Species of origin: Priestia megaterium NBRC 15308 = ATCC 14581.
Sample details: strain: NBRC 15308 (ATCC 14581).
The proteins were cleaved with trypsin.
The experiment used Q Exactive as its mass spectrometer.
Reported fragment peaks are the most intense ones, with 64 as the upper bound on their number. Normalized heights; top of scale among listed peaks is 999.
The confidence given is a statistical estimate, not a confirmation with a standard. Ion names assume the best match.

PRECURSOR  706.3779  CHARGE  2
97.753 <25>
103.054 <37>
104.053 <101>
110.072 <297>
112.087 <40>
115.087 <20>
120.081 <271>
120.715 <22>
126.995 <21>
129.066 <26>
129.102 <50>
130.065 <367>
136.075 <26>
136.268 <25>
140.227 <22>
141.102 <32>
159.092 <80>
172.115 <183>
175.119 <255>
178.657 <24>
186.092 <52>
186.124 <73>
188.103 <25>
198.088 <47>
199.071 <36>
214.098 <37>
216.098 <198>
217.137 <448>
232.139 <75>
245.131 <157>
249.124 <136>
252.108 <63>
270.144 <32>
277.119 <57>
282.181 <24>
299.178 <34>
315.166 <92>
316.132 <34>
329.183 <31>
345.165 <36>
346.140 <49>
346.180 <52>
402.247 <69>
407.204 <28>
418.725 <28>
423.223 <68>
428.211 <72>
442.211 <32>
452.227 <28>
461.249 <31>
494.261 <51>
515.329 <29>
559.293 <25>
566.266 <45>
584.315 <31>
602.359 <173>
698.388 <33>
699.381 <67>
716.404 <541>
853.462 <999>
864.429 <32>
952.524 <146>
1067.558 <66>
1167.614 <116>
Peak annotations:
ion	m/z
y1	175.119
y3	402.247
y4	515.329
y5	602.359
y6	716.404
y7	853.462
y8	952.524
y10	1167.614
y10^2	584.315
b2	245.131
b3	346.180
b5	559.293
y6-H2O	698.388
y6-NH3	699.381
y7-NH3^2	418.725
b4-H2O	442.211
a2	217.137
int(TN-CO)	188.103
int(TN-H2O)	198.088
int(TN)	216.098
int(HN)	252.108
int(TNV)	315.166
int(LTN)	329.183
int(TNVH)	452.227
M immonium	104.053
H immonium	110.072
R-NH3 immonium	112.087
Shortlist:
#1 MLTNVHNSLNIR | near certain, 99%
PTMs: none
Calculated mass: 1410.7402 Da
Mass error: +0.8 ppm
Explained intensity: 64%
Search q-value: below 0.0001
Protein: Type 2 lantibiotic biosynthesis LanM family protein (lanM, A0A0B6B0E3)
Protein positions: 1-12
Species: Priestia megaterium
Observed mass: 1410.741 Da